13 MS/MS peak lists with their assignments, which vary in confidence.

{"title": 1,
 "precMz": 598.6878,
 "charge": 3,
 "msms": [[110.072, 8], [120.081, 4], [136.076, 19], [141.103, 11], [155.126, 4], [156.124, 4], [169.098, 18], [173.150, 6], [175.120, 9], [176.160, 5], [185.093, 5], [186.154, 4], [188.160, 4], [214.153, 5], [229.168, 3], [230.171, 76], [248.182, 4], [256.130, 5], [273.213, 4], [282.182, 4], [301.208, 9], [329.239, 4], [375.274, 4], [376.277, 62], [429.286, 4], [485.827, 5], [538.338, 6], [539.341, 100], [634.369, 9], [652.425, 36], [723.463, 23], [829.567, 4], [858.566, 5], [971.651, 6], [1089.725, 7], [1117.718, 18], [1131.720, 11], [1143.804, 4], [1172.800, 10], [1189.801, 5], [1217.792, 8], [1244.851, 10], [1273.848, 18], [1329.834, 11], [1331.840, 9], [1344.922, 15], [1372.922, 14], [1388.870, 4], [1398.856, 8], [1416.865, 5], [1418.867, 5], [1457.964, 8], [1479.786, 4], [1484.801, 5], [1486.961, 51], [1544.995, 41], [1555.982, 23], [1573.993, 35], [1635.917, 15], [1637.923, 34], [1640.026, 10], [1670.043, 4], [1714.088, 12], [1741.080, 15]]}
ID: [TMT6plex]-AGK[TMT6plex]AALFVSNNSR isolated at M+1
Reliability: 40%
Fragment annotation:
120.081  imm. F
175.120  y1
230.171  tag ion
273.213  a1
301.208  b1
429.286  b5++
485.827  b6++
1089.725  a7
1117.718  b7

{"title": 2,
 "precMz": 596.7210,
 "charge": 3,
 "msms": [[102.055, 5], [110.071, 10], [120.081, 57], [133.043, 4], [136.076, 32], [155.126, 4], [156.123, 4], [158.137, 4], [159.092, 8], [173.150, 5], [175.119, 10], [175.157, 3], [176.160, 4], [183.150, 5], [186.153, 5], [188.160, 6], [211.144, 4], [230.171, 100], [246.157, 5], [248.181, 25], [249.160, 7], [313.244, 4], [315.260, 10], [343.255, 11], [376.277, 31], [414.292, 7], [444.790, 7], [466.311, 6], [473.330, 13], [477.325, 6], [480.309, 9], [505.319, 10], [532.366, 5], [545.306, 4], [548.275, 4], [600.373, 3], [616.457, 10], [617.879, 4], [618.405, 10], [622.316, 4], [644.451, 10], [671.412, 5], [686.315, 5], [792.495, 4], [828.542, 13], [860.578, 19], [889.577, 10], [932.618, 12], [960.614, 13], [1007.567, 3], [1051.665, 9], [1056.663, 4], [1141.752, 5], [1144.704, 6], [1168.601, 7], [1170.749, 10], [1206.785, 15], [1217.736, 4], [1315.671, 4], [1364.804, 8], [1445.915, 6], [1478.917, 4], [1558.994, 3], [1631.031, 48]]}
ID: [TMT6plex]-IAWALNK[TMT6plex]GVK[TMT6plex] isolated at M+1
Reliability: 65%
Fragment annotation:
159.092  imm. W
230.171  tag ion
315.260  a1
343.255  b1
376.277  y1
414.292  b2
532.366  y3
600.373  b3
671.412  b4

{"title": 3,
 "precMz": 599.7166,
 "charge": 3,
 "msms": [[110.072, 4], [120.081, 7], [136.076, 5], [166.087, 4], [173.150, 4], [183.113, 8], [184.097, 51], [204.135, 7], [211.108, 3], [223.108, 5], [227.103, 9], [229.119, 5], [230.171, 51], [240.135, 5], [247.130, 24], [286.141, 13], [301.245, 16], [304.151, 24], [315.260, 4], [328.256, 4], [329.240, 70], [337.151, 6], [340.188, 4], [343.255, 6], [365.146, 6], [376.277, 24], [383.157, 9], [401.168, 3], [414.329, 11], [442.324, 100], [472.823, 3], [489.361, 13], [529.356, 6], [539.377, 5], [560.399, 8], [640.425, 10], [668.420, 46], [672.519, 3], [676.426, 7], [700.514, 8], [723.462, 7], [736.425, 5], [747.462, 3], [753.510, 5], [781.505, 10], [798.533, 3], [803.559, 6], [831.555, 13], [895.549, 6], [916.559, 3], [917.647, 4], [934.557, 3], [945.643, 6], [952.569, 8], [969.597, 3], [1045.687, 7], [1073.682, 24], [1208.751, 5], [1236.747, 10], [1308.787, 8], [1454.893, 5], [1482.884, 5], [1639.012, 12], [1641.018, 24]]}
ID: [TMT6plex]-IK[TMT6plex]MLEYALK[TMT6plex] isolated at M+1
Reliability: 99%
Explained intensity: 25%; Order not shown by the fragments: none
Fragment annotation:
136.076  imm. Y
230.171  tag ion
315.260  a1
343.255  b1
376.277  y1
472.823  b4++
489.361  y2
560.399  y3
672.519  a2
700.514  b2
723.462  y4
803.559  a3
831.555  b3
1045.687  a5
1073.682  b5
1208.751  a6
1236.747  b6

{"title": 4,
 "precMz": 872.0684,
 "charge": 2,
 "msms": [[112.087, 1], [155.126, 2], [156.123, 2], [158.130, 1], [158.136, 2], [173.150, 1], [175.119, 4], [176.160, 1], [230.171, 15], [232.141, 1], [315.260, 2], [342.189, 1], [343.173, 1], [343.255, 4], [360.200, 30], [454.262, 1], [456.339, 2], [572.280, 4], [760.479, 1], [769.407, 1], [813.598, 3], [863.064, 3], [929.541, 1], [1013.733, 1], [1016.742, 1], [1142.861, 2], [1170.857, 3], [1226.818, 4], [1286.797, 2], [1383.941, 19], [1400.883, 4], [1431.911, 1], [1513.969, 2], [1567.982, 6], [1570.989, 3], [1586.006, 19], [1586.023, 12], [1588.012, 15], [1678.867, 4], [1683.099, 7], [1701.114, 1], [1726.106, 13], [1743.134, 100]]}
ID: [TMT6plex]-LLK[TMT6plex]K[TMT6plex]PDQGR isolated at M+1
Reliability: 99%
Explained intensity: 25%; Organism: Homo sapiens; Order not shown by the fragments: P5-D6
Fragment annotation:
112.087  imm. R-NH3
175.119  y1
230.171  tag ion
232.141  y2
315.260  a1
342.189  y3-H2O
343.173  y3-NH3
343.255  b1
360.200  y3
456.339  b2
572.280  y5
813.598  b3
929.541  y6
1142.861  a4
1170.857  b4
1286.797  y7

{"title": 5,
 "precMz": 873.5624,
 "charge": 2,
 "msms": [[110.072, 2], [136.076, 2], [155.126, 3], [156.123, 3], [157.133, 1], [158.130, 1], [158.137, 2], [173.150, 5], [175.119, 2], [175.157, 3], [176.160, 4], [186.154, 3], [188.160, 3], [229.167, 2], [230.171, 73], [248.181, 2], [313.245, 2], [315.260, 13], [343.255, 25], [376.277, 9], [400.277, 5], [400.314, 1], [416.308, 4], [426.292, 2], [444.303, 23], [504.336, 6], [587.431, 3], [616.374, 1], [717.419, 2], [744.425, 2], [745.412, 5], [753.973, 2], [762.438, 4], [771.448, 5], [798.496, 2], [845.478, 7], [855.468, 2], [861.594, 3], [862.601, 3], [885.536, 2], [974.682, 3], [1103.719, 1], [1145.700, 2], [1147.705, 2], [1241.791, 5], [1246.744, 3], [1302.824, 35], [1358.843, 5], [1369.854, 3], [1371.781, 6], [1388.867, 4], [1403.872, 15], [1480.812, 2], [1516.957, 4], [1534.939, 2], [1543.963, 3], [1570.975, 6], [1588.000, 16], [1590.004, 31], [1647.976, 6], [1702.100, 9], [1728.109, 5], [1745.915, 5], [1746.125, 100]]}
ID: [TMT6plex]-LTPTELK[TMT6plex]QK[TMT6plex] isolated at M+1
Reliability: 99%
Explained intensity: 34%; Organism: Homo sapiens; Order not shown by the fragments: P3-T4
Fragment annotation:
230.171  tag ion
315.260  a1
343.255  b1
376.277  y1
416.308  a2
426.292  b2-H2O
444.303  b2
504.336  y2
771.448  b5
861.594  y3
862.601  y3 M+1
974.682  y4
1103.719  y5
1241.791  b7
1369.854  b8

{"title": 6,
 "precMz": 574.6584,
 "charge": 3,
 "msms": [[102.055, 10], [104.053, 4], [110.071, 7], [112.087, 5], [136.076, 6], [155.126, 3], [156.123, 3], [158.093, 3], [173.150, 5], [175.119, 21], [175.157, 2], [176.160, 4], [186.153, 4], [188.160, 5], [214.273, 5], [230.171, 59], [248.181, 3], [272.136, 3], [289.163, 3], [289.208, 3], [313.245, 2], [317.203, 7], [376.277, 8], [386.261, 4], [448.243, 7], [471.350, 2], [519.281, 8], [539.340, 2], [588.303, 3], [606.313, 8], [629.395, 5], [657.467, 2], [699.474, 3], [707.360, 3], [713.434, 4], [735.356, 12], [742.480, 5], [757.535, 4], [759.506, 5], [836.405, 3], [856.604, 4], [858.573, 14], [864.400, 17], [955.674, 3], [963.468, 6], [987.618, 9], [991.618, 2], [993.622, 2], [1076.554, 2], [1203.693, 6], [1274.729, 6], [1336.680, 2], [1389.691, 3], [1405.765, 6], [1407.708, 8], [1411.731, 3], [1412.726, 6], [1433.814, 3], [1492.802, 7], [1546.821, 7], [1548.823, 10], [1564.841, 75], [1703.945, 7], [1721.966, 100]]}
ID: [TMT6plex]-SMASEEVLK[TMT6plex]NR
Reliability: 99%
Precursor mass error: -0.8 ppm; Explained intensity: 62%; Organism: Homo sapiens; Order not shown by the fragments: none
Fragment annotation:
102.055  imm. E
104.053  imm. M
112.087  imm. R-NH3
158.093  y1-NH3
175.119  y1
230.171  tag ion
272.136  y2-NH3
289.163  y2
289.208  a1
317.203  b1
448.243  b2
519.281  b3
588.303  b4-H2O
606.313  b4
629.395  y3-NH3
707.360  a5
735.356  b5
742.480  y4-NH3
759.506  y4
836.405  a6
858.573  y5
864.400  b6
963.468  b7
987.618  y6
1076.554  b8
1203.693  y8
1274.729  y9
1405.765  y10
1433.814  b9
1721.966  p

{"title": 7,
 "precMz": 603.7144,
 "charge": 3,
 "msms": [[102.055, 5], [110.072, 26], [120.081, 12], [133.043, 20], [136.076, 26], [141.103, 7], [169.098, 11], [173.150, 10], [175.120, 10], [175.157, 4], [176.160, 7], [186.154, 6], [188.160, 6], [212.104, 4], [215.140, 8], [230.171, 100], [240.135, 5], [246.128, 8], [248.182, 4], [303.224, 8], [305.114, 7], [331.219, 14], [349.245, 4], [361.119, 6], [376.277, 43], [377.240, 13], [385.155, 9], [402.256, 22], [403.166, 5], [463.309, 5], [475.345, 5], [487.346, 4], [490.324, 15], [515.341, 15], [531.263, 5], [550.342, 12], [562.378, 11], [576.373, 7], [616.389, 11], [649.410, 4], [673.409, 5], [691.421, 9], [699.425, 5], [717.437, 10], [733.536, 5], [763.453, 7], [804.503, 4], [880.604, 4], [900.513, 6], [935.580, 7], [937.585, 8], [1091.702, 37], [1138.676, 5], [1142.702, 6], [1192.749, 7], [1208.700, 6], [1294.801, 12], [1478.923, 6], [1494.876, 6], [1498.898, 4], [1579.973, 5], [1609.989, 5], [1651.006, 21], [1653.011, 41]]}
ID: [TMT6plex]-TAITTPNFK[TMT6plex]K[TMT6plex] isolated at M+1
Reliability: 99%
Explained intensity: 40%; Organism: Homo sapiens; Order not shown by the fragments: P6-N7
Fragment annotation:
120.081  imm. F
230.171  tag ion
303.224  a1
331.219  b1
376.277  y1
402.256  b2
487.346  a3
515.341  b3
616.389  b4
699.425  b5-H2O
717.437  b5
733.536  y2
880.604  y3
1091.702  y5
1192.749  y6

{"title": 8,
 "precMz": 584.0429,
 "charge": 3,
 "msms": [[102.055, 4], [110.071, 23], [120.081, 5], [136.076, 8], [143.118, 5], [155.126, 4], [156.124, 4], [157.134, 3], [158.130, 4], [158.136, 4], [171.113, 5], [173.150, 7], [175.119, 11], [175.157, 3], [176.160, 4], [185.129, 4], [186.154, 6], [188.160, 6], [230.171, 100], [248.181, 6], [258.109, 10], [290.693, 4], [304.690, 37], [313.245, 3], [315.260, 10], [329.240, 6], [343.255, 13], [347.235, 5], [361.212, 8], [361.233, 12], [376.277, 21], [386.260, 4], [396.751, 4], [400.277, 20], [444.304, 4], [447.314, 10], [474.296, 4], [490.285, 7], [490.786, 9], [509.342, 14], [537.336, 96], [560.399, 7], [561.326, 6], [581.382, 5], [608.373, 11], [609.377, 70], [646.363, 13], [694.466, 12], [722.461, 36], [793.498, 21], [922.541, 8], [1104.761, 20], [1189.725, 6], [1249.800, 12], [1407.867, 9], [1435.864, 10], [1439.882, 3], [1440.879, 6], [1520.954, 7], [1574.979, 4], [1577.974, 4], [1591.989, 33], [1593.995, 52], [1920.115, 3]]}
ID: [TMT6plex]-LTSDSVK[TMT6plex]LAK[TMT6plex] isolated at M+1
Reliability: 85%
Explained intensity: 21%; Organism: Homo sapiens; Order not shown by the fragments: S3-D4, S5-K7
Fragment annotation:
230.171  tag ion
315.260  a1
343.255  b1
376.277  y1
444.304  b2
447.314  y2
560.399  y3
646.363  b4
1189.725  b7

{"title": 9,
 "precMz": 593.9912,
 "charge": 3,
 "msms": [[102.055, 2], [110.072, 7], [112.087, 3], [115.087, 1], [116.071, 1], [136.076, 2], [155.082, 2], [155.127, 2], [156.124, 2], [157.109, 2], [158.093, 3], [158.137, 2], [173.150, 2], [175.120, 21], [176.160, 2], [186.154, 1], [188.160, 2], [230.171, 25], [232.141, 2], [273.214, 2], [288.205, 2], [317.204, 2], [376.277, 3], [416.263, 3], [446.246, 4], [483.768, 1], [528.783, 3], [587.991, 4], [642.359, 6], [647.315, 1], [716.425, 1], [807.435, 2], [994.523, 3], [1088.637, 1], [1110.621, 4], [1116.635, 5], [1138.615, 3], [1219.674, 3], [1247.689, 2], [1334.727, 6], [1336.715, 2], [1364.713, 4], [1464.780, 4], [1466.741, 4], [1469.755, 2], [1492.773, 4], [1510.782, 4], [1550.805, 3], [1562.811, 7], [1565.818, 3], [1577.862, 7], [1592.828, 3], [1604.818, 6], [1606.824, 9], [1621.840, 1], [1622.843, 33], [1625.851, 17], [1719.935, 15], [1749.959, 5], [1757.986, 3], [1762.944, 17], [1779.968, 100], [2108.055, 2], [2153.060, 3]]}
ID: [TMT6plex]-SESPK[TMT6plex]EPEQLR and a sodium ion in place of a proton (+21.982 Da), position not fixed by the fragments
Reliability: 90%
Fragment annotation:
102.055  imm. E
112.087  imm. R-NH3
157.109  y1-H2O
158.093  y1-NH3
175.120  y1
230.171  tag ion
288.205  y2
317.204  b1
416.263  y3
446.246  b2
587.991  p-H2O+++
642.359  y5
1110.621  a6
1138.615  b6
1247.689  y8
1334.727  y9
1336.715  a8
1364.713  b8
1464.780  a9
1492.773  b9
1779.968  p

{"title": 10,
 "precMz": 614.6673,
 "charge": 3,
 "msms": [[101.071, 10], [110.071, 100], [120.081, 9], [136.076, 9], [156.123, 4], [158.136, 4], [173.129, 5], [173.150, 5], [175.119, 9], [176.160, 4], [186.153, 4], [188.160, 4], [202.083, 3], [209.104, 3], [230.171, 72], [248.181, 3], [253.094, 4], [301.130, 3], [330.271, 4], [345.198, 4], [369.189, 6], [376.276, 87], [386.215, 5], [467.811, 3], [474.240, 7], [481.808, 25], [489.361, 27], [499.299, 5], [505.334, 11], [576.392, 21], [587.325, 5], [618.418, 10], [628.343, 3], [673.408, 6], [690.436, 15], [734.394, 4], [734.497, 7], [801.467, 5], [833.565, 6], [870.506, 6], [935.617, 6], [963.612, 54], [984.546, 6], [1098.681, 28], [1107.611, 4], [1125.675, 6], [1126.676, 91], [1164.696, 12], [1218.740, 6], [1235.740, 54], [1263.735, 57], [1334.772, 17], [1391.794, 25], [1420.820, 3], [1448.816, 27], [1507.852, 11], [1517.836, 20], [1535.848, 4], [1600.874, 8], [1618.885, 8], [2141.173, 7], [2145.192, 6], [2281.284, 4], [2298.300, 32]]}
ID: K[TMT6plex]FLHDNMVEIPNR
Reliability: 90%
Precursor mass error: -1.1 ppm; Explained intensity: 24%; Organism: Homo sapiens; Order not shown by the fragments: K1-F2, H4-D5, M7-V8, P11-N12
Fragment annotation:
110.071  imm. H
120.081  imm. F
175.119  y1
230.171  tag ion
330.271  a1
369.189  y3-NH3
386.215  y3
499.299  y4
505.334  b2
618.418  b3
628.343  y5
870.506  b5
984.546  b6

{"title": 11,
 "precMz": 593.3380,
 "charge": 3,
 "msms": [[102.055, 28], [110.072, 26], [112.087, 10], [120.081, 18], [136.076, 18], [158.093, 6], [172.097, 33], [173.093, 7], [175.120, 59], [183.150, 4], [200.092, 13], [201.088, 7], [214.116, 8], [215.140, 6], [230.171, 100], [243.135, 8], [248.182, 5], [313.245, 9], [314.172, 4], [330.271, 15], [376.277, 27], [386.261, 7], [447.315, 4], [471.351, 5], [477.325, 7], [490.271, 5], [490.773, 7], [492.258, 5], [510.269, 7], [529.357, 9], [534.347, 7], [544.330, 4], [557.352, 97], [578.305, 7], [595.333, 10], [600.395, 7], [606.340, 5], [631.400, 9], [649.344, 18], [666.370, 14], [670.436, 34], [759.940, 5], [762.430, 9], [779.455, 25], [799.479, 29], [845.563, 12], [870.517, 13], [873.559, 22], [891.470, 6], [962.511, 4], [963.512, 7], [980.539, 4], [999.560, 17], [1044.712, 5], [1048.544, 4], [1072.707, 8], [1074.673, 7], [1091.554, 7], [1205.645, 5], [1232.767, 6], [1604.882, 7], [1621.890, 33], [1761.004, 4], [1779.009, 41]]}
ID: [TMT6plex]-VK[Succinyl]LEAEIATYRR
Reliability: 90%
Precursor mass error: -0.9 ppm; Explained intensity: 59%; Organism: Homo sapiens; Order not shown by the fragments: V1-K2, T9-R11
Fragment annotation:
102.055  imm. E
112.087  imm. R-NH3
136.076  imm. Y
158.093  y1-NH3
173.093  internal AT
175.120  y1
201.088  internal EA
215.140  internal LE-CO
230.171  tag ion
243.135  internal LE
314.172  internal LEA
490.271  y8++
492.258  internal ATYR
529.357  a2
557.352  b2
578.305  y4-NH3
595.333  y4
649.344  y5-NH3
666.370  y5
670.436  b3
762.430  y6-NH3
779.455  y6
799.479  b4
870.517  b5
891.470  y7-NH3
962.511  y8-NH3
999.560  b6
1091.554  y9-NH3

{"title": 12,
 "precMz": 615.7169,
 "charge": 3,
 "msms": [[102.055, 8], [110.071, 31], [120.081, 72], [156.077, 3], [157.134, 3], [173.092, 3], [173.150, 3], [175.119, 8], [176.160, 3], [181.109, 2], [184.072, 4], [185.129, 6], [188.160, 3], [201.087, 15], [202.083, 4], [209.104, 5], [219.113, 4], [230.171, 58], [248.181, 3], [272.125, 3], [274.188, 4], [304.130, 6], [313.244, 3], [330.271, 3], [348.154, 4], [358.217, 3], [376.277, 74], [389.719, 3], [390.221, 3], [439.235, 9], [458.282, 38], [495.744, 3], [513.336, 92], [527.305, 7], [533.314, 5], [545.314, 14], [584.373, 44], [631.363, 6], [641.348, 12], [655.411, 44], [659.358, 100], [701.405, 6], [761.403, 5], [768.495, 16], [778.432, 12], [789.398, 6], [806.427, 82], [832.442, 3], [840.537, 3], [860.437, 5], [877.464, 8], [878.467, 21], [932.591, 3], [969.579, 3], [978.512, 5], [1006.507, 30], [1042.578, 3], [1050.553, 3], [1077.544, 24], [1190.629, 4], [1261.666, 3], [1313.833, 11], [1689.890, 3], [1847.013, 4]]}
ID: [TMT6plex]-TTTPALVFGK[TMT6plex]PVR
Reliability: 35%
Fragment annotation:
120.081  imm. F
175.119  y1
230.171  tag ion
274.188  y2
458.282  y6-NH3++
533.314  b3
701.405  b5
768.495  y5-NH3
932.591  y6

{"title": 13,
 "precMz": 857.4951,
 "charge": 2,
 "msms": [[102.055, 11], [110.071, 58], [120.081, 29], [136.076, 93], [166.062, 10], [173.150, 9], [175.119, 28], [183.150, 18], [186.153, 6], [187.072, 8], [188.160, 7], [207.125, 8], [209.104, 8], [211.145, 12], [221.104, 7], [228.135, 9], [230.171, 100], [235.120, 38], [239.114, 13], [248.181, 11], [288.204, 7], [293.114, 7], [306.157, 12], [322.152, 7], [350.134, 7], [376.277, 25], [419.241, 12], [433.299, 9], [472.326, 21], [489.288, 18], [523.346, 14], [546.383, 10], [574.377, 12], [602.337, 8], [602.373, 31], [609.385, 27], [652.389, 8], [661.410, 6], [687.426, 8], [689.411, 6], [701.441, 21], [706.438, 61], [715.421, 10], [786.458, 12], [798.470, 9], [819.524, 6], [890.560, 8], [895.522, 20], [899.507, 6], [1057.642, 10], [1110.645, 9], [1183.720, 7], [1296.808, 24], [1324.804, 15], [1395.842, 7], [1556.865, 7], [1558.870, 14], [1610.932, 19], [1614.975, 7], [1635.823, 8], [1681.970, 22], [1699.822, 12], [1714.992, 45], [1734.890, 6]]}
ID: [TMT6plex]-SK[Succinyl]GIAYIEFK[TMT6plex]
Reliability: 65%
Fragment annotation:
102.055  imm. E
120.081  imm. F
136.076  imm. Y
230.171  tag ion
376.277  y1
523.346  y2
602.337  b3
652.389  y3
687.426  a4
715.421  b4
786.458  b5

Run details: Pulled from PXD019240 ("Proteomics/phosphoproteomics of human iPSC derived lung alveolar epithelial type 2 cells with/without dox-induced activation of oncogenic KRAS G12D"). Source organism: Homo sapiens. Digestion: trypsin. Measurements were performed with Q Exactive HF-X as the instrument. Charge deconvolution was applied to those fragments whose charge was readable.